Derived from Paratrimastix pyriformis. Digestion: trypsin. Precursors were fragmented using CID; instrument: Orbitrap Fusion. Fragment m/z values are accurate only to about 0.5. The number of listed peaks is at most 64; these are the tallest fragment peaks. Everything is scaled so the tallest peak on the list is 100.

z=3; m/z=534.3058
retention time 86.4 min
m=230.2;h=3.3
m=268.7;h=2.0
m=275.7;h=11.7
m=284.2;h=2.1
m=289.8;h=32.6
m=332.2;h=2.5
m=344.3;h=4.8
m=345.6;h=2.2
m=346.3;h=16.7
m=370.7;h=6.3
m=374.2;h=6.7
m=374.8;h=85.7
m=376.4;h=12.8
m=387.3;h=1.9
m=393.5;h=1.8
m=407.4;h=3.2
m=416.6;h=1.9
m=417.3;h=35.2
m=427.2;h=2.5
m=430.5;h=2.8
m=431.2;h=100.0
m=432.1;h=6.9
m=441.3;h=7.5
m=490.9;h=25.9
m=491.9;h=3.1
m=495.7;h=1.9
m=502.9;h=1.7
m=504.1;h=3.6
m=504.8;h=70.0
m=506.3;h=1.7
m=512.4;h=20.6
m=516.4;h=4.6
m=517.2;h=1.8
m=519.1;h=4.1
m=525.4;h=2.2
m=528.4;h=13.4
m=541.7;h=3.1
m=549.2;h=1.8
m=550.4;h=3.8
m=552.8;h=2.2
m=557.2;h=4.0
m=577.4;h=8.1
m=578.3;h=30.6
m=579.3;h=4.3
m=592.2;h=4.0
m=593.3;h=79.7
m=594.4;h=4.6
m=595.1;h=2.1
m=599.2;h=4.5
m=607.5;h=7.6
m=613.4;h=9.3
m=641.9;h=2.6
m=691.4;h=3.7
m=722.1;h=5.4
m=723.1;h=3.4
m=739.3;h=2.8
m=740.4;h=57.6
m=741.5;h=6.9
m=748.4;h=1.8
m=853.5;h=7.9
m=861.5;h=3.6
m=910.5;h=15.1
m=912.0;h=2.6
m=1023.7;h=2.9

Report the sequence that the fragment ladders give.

The precursor has m/z 534.3058 and charge 3+, which gives a neutral mass of 1599.896 Da.

The y ions, taken from the C-terminus, build up from water plus a proton (19.018):
y1 376.4: +357.4 = K(+229.16)
y3 593.3: +216.9 = possibly C(+57.02) + G (order not shown)
y4 740.4: +147.1 = F
y5 853.5: +113.1 = L/I
y6 910.5: +57.0 = G
y7 1023.7: +113.2 = L/I
The gap from the last y ion to the whole peptide (MH+) is 577.2, which corresponds to an open gap

b fragments, read from the N-terminus, starting with one proton (1.007):
b 344.3: +343.3 = tentatively N, or G + G, after taking off the terminal +229.16
b 441.3: +97.0 = P
b 578.3: +137.0 = H
b 691.4: +113.1 = L/I
b 748.4: +57.0 = G
b 861.5: +113.1 = L/I

Result: <gap 343.3>PHLGLF<gap 216.9>K(tmt), incomplete where a mass is shown. Mass does not tell L from I, so L stands for either.

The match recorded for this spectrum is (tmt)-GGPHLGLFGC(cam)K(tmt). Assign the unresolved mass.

The gap of 343.3 is (tmt)-GG, calculated 343.206.
The gap of 216.9 is GC(cam), calculated 217.052.
Peptide mass: 1599.896 Da (calculated).

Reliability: 99%
What each peak is: b4^2+ at 289.8, b2 at 344.3, b5^2+ at 346.3, y4^2+ at 370.7, b6^2+ at 374.8, y1 at 376.4, y5^2+ at 427.2, b7^2+ at 431.2, b3 at 441.3, b8^2+ at 504.8, y7^2+ at 512.4, parent-H2O^3+ at 528.4, b4 at 578.3, b4 13C at 579.3, y3 at 593.3, y3 13C at 594.4, b10^2+ at 613.4, b5 at 691.4, y4 at 740.4, y4 13C at 741.5, b6 at 748.4, y5 at 853.5, b7 at 861.5, y6 at 910.5, y7 at 1023.7